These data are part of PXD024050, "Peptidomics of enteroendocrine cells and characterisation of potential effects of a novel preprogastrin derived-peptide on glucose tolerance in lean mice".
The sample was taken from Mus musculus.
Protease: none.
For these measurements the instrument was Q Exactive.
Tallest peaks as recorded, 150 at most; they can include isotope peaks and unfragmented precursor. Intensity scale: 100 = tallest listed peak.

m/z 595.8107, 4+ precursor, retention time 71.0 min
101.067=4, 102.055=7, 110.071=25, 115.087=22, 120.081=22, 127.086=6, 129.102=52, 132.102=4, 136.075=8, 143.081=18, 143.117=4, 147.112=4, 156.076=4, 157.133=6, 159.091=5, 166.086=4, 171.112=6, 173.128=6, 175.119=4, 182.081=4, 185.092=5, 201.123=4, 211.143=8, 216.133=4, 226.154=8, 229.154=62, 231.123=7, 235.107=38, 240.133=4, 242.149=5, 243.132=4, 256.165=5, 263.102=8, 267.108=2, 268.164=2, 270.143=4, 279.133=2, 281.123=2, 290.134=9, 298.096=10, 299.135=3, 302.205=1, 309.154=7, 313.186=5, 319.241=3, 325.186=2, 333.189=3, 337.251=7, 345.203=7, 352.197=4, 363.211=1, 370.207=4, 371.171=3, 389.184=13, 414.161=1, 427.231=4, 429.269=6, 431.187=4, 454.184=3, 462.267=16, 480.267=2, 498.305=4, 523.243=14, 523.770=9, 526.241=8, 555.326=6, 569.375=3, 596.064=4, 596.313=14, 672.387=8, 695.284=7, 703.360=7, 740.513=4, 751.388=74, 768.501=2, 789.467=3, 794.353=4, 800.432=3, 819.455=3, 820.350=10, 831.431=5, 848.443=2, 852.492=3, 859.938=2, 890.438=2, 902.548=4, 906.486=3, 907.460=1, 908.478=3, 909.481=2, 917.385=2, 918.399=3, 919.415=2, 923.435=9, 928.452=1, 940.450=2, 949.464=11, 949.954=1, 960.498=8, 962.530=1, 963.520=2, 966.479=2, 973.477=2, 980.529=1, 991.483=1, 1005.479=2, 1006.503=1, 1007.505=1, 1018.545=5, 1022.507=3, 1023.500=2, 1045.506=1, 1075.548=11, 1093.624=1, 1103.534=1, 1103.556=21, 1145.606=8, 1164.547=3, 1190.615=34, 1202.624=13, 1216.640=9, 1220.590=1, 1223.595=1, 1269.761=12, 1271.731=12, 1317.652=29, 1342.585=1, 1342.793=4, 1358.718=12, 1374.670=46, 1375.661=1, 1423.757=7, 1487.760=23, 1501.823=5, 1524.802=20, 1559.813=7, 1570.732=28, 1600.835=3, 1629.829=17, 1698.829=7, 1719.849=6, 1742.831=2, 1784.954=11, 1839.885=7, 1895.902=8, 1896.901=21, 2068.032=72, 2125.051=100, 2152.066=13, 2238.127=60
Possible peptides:
  AALGPGSKKPEGAGHVGDPKHC[Carbamidomethyl]PL (almost certain)
Modifications: carbamidomethylation on C22; Molecular formula: C103H166N32O31S; Calculated monoisotopic mass: 2379.2117 Da; Mass error: +0.8 ppm; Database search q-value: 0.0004; Order taken from the database: P5-K8, P10-H15, G17-D18, P19-K20
Fragment ions:
  102.055 E immonium
  110.071 H immonium
  115.087 a2
  132.102 y1
  143.081 b2
  143.117 internal LG-CO
  171.112 internal LG
  211.143 y2-H2O
  216.133 internal SK
  226.154 internal KP
  229.154 y2
  242.149 internal ALG
  256.165 b3
  268.164 internal LGP
  298.096 internal HC[Carbamidomethyl]
  299.135 internal GPGS
  313.186 b4
  325.186 internal LGPG
  363.211 internal PKH
  370.207 internal PGSK
  371.171 y3-H2O
  389.184 y3
  498.305 internal PGSKK
  523.243 internal PKHC[Carbamidomethyl]
  526.241 y4
  751.388 y6
  923.435 y8
  1005.479 y9-NH3
  1022.507 y9
  1190.615 prec^2
  1358.718 b15
  1570.732 y15
  1629.829 b18
  1698.829 y16
  2068.032 y20
  2125.051 y21
  2152.066 b22
  2238.127 y22